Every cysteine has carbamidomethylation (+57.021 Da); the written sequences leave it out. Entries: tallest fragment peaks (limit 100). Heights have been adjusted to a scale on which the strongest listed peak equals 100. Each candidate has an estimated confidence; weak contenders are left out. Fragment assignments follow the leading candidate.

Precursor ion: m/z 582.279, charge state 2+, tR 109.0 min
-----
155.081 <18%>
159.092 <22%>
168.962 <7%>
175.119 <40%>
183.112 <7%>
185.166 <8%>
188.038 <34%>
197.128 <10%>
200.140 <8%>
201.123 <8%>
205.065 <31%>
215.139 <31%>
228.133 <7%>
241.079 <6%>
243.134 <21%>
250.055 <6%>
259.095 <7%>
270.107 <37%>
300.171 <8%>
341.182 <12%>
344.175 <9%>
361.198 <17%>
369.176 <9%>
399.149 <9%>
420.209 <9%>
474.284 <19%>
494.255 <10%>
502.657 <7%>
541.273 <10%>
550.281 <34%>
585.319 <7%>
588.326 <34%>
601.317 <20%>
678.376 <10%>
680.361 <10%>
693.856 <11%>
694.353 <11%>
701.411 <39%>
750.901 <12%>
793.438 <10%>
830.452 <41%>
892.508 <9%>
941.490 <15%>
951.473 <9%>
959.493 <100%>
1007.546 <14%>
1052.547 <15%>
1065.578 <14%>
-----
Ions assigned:
y(1) +R: 175.119
y(2) +W: 361.198
y(3) +L: 474.284
y(4) +N: 588.326
y(5) +L: 701.411
y(6) +E: 830.452
y(7) +E: 959.493
b(2) +GM(+15.99): 205.065
y(2)-NH3: 344.175
y(7)-H2O: 941.490
b(3)-CH4SO: 270.107
b(4)-CH4SO: 399.149
precursor-CH4SO++: 550.281
int(LN-CO): 200.140
int(EL-CO): 215.139
int(LN): 228.133
int(EL): 243.134
int(EE): 259.095
int(LW): 300.171
imm. W: 159.092
Match: GM(+15.99)EELNLWR (99%)
Share of listed intensity explained: 63%; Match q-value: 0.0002; Organism: Aquifex aeolicus

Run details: The sample originates from Aquifex aeolicus. Experimental condition: strain: VF5; material: cells; medium: SME mineral medium with H2/CO2 and thiosulfate; time: late exponential phase; extract: soluble fraction. Digestion was done with trypsin. Which instrument and fragmentation? Q Exactive and HCD.